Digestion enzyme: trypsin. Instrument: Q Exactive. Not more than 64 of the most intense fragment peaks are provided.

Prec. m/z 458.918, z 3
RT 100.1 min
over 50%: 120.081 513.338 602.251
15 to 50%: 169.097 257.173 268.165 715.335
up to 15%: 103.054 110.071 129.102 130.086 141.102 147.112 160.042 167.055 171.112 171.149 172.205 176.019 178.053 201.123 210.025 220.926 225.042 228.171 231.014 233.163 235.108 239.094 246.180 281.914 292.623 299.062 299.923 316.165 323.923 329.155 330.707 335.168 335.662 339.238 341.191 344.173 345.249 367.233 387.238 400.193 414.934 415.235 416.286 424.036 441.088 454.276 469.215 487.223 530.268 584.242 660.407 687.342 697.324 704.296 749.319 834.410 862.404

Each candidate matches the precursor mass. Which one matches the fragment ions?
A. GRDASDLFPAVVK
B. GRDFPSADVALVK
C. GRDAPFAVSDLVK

GRDASDLFPAVVK, labeled A. How many b and y ions match? 14 for A, 3 for B and 4 for C.

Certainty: 99%
Peaks accounted for: 147.112 (y1) | 246.180 (y2) | 345.249 (y3) | 416.286 (y4) | 513.338 (y5) | 257.173 (y5^2) | 660.407 (y6) | 330.707 (y6^2) | 329.155 (b3) | 400.193 (b4) | 487.223 (b5) | 602.251 (b6) | 715.335 (b7) | 862.404 (b8) | 129.102 (y1-H2O) | 130.086 (y1-NH3) | 228.171 (y2-H2O) | 469.215 (b5-H2O) | 235.108 (b5-H2O^2) | 584.242 (b6-H2O) | 292.623 (b6-H2O^2) | 697.324 (b7-H2O) | 687.342 (a7) | 834.410 (a8) | 141.102 (internal-PA-CO) | 169.097 (internal-PA) | 171.112 (internal-AV) | 268.165 (internal-PAV) | 316.165 (internal-FPA) | 367.233 (internal-PAVV) | 415.235 (internal-FPAV) | 120.081 (immonium F)